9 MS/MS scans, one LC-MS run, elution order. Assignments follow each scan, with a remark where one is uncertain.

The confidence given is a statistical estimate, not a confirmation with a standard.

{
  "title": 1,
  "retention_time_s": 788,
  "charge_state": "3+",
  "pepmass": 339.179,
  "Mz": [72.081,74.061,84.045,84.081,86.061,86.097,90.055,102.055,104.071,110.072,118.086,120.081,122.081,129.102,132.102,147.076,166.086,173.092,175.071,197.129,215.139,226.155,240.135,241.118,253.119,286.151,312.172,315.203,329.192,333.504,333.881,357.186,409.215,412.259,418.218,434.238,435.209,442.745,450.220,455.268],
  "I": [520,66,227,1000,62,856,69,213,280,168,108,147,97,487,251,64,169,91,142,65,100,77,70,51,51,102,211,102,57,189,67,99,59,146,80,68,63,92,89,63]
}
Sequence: no peptide assigned

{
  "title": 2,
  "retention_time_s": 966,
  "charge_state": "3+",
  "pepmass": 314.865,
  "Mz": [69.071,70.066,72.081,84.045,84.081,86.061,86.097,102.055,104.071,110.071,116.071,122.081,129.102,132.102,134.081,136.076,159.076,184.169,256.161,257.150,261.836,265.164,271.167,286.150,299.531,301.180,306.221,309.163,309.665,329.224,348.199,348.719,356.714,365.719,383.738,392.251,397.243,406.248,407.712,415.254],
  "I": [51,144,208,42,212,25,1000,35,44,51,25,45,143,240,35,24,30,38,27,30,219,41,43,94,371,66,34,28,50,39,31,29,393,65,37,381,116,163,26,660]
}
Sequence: REARAKVI
Est. probability: 60%
Lower-ranked matches: REARAKVL, probability 10%
The I/L forms fit the peaks equally well.
Fragment assignments for the leading candidate:
* 72.08 = Imm-V
* 84.05 = Imm-E-H2O
* 84.08 = Imm-K-NH3
* 86.10 = Imm-L/I
* 102.06 = Imm-E
* 132.10 = y1+
* 257.15 = b4++
* 286.15 = b2+
* 329.22 = y6++
* 348.20 = b6-NH3++
* 356.71 = b6++
* 397.24 = b7-H2O++
* 406.25 = b7++

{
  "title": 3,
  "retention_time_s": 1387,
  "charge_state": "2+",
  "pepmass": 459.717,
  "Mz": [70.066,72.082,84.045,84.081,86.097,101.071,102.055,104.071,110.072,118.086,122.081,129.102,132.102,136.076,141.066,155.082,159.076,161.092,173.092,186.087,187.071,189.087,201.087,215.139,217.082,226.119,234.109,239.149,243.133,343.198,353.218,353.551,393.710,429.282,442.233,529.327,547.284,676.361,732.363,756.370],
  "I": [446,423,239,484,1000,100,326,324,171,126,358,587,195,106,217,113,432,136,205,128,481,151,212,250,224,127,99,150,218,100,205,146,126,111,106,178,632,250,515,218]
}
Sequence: GEGQGDRSL
Est. probability: 60%
Fragment assignments:
* 84.05 = Imm-E-H2O
* 86.10 = Imm-L/I
* 101.07 = Imm-Q
* 102.06 = Imm-E
* 132.10 = y1+
* 159.08 = a2+
* 187.07 = b2+
* 547.28 = y5+
* 732.36 = y7+

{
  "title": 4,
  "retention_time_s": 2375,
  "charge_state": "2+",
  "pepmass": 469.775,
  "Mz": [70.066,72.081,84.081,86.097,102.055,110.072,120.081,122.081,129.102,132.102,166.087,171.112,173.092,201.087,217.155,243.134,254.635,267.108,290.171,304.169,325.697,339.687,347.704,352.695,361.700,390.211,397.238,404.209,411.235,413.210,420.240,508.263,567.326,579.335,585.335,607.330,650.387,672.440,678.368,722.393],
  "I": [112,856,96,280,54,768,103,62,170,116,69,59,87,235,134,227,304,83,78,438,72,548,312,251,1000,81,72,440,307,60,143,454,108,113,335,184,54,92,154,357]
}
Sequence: RDVITHVV
Est. probability: 50%
Fragment assignments:
* 72.08 = Imm-V
* 86.10 = Imm-L/I
* 110.07 = Imm-H
* 217.16 = y2+
* 352.70 = b6-H2O++
* 361.70 = b6++
* 411.24 = b7++
* 567.33 = b5-H2O+
* 585.34 = b5+
* 722.39 = b6+

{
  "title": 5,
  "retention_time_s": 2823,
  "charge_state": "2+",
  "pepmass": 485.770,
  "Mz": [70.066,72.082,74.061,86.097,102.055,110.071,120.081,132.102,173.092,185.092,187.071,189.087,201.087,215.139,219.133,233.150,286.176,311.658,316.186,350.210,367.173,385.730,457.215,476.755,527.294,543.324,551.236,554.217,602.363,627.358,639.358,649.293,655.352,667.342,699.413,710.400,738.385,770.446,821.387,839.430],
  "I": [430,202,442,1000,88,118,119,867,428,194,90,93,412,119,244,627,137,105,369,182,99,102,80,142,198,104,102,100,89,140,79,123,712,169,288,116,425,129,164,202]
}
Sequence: GENRPIATL
Est. probability: 95%
Explained intensity: 50%
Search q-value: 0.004
Protein's organism: Homo sapiens
Fragment assignments:
* 70.07 = Imm-P
* 74.06 = Imm-T
* 86.10 = Imm-L/I
* 102.06 = Imm-E
* 132.10 = y1+
* 173.09 = AT internal
* 187.07 = b2+
* 215.14 = y2-H2O+
* 233.15 = y2+
* 286.18 = y3-H2O+
* 457.22 = b4+
* 738.39 = b7+
* 839.43 = b8+

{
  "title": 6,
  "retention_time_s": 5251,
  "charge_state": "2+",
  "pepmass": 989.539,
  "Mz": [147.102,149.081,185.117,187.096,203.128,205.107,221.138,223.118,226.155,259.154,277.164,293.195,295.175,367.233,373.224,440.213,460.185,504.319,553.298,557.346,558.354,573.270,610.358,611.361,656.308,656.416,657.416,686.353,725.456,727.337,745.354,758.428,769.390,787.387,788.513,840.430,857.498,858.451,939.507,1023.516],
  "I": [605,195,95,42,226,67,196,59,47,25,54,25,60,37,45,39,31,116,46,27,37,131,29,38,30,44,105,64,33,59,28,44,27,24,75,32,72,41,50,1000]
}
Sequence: no confident match

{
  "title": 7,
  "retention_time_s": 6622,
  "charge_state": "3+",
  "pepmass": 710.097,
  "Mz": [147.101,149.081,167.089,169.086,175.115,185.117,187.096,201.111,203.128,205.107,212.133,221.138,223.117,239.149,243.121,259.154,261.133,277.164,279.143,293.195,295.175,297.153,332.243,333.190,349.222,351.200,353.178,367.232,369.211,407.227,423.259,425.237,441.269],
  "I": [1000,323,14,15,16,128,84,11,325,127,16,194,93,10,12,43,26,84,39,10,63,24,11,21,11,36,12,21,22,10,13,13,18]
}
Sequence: no confident match

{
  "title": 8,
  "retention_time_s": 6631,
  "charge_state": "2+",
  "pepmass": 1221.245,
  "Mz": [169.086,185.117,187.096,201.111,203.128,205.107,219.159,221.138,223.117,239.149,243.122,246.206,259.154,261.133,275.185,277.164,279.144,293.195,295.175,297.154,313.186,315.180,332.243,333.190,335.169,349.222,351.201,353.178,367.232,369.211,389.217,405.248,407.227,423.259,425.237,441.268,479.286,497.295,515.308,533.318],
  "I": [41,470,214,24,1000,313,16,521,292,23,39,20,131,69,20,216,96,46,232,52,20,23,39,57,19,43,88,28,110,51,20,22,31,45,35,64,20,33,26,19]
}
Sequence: not identified

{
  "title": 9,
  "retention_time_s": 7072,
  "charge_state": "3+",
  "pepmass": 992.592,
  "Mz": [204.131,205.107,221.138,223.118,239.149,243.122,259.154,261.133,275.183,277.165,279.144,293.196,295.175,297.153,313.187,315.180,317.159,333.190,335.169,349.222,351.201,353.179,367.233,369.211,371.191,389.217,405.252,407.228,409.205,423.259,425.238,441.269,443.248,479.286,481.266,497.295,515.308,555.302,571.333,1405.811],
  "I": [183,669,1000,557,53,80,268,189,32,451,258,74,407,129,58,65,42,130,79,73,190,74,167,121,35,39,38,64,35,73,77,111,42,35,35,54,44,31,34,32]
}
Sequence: none found

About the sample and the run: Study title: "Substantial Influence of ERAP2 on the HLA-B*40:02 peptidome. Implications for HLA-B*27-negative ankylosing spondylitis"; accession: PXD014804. Sampled organism(s): Homo sapiens. Experimental condition: strain: HMy2.C1R transfected with HLA-B*40:02; material: B lymphoblastoid cells; extract: HLA class I-bound peptides (W6/32 immunoaffinity, acid elution). Note that the peptides were measured with no protease digestion. Peptides were fragmented with HCD and the spectra were recorded on Q Exactive.